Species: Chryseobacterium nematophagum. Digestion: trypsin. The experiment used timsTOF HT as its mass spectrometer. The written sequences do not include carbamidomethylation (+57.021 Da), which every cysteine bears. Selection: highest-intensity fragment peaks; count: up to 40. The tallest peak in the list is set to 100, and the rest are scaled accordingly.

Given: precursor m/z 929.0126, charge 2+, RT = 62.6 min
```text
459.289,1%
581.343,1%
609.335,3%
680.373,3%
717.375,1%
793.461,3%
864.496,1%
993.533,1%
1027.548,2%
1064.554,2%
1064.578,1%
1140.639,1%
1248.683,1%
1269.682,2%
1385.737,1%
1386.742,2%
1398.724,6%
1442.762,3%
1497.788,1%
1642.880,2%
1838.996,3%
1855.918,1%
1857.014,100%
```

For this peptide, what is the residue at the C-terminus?
Lysine (K)

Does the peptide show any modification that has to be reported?
No, none to report.

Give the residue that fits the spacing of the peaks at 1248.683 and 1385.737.
The interval measures 137.054 and matches histidine (H), residue mass 137.059.

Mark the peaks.
459.29 [y4] | 581.34 [a6] | 609.34 [b6] | 680.37 [b7] | 717.38 [y6] | 793.46 [b8] | 864.50 [b9] | 993.53 [y8] | 1027.55 [b10] | 1064.55 [y9] | 1140.64 [b11] | 1248.68 [y11] | 1269.68 [b12] | 1385.74 [y12] | 1386.74 [y12 M+1] | 1398.72 [b13] | 1442.76 [y13] | 1497.79 [b14] | 1642.88 [y15] | 1857.01 [precursor]

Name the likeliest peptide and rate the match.
1. ITTVGHAIAYIEEVVNK - near certain, 99%

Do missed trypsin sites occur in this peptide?
No.

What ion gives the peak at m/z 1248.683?
m/z 1248.683 = y11; the last 11 residues (AIAYIEEVVNK), charge 1+.